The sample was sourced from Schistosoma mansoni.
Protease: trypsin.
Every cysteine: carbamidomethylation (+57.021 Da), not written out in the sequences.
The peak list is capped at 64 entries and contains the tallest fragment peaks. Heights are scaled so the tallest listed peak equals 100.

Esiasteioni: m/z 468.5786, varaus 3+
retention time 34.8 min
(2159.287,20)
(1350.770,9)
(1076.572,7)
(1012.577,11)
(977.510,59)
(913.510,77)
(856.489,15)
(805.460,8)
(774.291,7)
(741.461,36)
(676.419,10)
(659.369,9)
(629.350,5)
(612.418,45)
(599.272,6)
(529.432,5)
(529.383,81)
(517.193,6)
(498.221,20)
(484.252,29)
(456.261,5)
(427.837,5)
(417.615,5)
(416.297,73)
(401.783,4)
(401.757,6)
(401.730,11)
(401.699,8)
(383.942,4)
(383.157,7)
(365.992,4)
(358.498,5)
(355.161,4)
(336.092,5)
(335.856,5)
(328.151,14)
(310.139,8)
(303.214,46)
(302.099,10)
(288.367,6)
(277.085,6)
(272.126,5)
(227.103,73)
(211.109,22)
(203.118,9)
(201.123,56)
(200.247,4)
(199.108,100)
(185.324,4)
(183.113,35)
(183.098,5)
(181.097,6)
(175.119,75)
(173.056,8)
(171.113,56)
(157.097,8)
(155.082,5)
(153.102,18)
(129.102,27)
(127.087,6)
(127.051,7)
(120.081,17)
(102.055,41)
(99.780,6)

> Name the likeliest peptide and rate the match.
TPEVGDEM[+15.9949]LLKR
Reliability: near certain

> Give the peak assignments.
y1 175.119, y2 303.214, y3 416.297, y4 529.383, y5 676.419, y6 805.460, y8 977.510, y9 1076.572, b2 199.108, b3 328.151, b6 599.272, y5-CH4SO 612.418, y6-CH4SO 741.461, y7-CH4SO 856.489, y8-CH4SO 913.510, y9-CH4SO 1012.577, b2-H2O 181.097, b3-H2O 310.139, a2 171.113, int. VG-CO 129.102, int. VG 157.097, int. GD 173.056, int. PE 227.103, int. VGD 272.126, int. EM[+15.9949] 277.085, int. GDE 302.099, int. PEVGD 498.221, imm. E 102.055

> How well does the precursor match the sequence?
+1.0 ppm, based on a calculated m/z of 468.5781.